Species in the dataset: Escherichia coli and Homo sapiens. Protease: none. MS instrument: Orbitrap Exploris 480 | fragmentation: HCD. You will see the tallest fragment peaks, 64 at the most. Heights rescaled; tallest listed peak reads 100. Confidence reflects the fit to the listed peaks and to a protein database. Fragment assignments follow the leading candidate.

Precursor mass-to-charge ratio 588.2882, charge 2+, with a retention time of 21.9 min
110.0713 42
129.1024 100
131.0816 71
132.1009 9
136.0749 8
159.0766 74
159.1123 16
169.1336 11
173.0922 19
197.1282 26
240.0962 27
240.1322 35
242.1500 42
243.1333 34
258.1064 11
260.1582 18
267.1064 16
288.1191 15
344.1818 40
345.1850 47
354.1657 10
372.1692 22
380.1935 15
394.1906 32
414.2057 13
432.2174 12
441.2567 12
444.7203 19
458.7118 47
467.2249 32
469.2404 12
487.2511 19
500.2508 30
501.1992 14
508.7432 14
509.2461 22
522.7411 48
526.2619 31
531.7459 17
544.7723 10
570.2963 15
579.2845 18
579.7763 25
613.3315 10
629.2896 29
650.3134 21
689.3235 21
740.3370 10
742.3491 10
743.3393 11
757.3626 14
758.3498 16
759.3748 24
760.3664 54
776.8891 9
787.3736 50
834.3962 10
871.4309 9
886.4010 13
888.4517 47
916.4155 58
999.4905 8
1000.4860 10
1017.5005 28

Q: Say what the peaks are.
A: 132.10 y1+ | 260.16 y2+ | 526.26 y4+ | 689.32 y5+ | 760.37 y6+ | 888.45 y7+ | 1017.50 y8+ | 544.77 y9++ | 159.08 b2+ | 288.12 b3+ | 487.25 b5+ | 650.31 b6+ | 787.37 b7+ | 394.19 b7++ | 916.42 b8+ | 458.71 b8++ | 522.74 b9++ | 242.15 y2-H2O+ | 243.13 y2-NH3+ | 742.35 y6-H2O+ | 743.34 y6-NH3+ | 871.43 y7-NH3+ | 999.49 y8-H2O+ | 500.25 y8-H2O++ | 469.24 b5-H2O+ | 131.08 a2+ | 759.37 a7+ | 579.28 parent-H2O++ | 579.78 parent-NH3++ | 240.10 internal EQ-H2O | 258.11 internal EQ | 267.11 internal HE | 372.17 internal AYH | 110.07 imm H | 136.07 imm Y | 1000.49 y8-H2O+ iso1

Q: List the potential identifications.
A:
1) SAEKAYHEQL [confident]

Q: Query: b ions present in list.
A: b2, b3, b5, b6, b7, b8 and b9.

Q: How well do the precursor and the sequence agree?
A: The calculated m/z comes out at 588.2882, for an error of 0.0 ppm.